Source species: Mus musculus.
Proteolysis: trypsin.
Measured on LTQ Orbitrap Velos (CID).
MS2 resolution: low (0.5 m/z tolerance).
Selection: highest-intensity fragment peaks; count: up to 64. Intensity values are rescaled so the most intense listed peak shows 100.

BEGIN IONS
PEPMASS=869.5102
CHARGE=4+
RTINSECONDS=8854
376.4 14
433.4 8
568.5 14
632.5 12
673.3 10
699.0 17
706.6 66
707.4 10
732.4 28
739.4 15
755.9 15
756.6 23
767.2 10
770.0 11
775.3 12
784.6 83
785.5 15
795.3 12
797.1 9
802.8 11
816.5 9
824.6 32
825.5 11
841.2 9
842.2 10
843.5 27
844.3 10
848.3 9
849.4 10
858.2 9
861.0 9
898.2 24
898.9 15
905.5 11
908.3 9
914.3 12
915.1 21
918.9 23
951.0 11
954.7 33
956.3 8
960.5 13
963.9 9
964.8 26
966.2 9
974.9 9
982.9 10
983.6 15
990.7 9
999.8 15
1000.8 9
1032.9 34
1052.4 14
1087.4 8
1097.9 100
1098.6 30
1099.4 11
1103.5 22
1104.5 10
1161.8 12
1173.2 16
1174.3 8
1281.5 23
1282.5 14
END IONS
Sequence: (+229.16)-YVNLEGFTQPVAVFLGVPFAK(+229.16)PPLGSLR
How sure: 0.90
Modifications: a TMT 6/10/11-plex tag on the N-terminus and a TMT 6/10/11-plex tag on K21; Calculated monoisotopic mass: 3473.9845 Da; Precursor mass error: +7.8 ppm; Share of listed intensity explained: 45%; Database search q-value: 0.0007; Species: Mus musculus
Annotation:
- 706.6: y11^2+
- 739.4: y7
- 784.6: y13^2+
- 824.6: b13^2+
- 841.2: y14^2+
- 848.3: b5
- 898.2: b14^2+
- 905.5: b6
- 954.7: b15^2+
- 963.9: y16^2+
- 982.9: b16^2+
- 999.8: y17^2+
- 1032.9: b17^2+
- 1052.4: b7
- 1097.9: y19^2+
- 1161.8: y20^2+
- 1281.5: b9
- 1282.5: b9 iso1